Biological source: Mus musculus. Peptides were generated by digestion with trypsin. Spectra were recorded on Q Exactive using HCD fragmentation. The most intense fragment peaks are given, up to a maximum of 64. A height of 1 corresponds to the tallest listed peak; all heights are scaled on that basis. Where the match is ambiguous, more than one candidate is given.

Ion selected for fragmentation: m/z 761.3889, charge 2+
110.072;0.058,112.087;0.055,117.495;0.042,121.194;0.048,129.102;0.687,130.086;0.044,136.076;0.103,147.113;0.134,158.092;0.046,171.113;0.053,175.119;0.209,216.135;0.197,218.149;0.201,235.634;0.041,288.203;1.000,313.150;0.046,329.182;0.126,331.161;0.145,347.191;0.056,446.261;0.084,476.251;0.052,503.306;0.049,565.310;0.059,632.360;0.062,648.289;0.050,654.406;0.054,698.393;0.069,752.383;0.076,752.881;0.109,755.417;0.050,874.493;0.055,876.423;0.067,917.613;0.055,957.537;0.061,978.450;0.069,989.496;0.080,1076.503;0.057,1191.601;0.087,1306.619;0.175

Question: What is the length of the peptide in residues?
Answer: The peptide has 14 residues.

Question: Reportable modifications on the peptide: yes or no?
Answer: No, none to report.

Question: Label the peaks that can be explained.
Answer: [(147.113, "y1"), (218.149, "y2"), (347.191, "y3"), (446.261, "y4"), (632.360, "y6"), (874.493, "y8"), (989.496, "y9"), (1191.601, "y11"), (1306.619, "y12"), (216.135, "b2"), (331.161, "b3"), (648.289, "b6"), (1076.503, "b10"), (129.102, "y1-H2O"), (130.086, "y1-NH3"), (329.182, "y3-H2O"), (313.150, "b3-H2O"), (752.383, "parent-H2O++"), (752.881, "parent-NH3++")]

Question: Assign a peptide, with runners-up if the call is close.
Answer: SKDTTDELSVVEAK 0.99

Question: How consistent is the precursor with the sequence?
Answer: Against the calculated m/z of 761.3858, the error is +4.1 ppm.

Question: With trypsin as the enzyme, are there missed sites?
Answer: The count is 1, after K2.

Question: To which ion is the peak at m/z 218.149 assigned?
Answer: Peak m/z 218.149 -> y2: the last 2 residues (AK), charge 1+.

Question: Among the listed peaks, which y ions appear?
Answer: y1, y2, y3, y4, y6, y8, y9, y11 and y12.